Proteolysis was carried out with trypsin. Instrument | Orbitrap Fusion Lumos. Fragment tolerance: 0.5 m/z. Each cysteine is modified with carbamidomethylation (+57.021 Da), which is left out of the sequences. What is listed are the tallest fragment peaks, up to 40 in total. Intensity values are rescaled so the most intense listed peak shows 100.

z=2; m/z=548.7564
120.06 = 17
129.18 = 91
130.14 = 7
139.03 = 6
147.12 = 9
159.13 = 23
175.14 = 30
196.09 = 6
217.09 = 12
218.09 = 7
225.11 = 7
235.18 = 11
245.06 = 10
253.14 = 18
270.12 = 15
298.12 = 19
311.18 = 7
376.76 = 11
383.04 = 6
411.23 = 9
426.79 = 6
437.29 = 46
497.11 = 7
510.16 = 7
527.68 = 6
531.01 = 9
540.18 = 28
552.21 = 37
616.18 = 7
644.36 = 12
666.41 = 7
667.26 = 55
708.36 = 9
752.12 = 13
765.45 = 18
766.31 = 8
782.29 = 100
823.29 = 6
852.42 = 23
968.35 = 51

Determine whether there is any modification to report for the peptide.
None.

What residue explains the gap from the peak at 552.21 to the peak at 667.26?
The peaks are 115.05 apart, matching aspartate (D) with residue mass 115.03.

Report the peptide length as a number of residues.
Number of residues: 8.

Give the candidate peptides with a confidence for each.
KWDDDYVR 0.99

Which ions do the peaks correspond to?
159.13 → imm W
175.14 → y1
298.12 → b2-17
437.29 → y3
552.21 → y4
667.26 → y5
782.29 → y6
823.29 → b6
968.35 → y7

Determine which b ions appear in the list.
b6.

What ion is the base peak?
For m/z 782.29, the assignment is y6: the last 6 residues (DDDYVR), charge 1+.

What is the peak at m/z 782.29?
m/z 782.29 = y6; the last 6 residues (DDDYVR), charge 1+.

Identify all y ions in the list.
y1, y3, y4, y5, y6 and y7.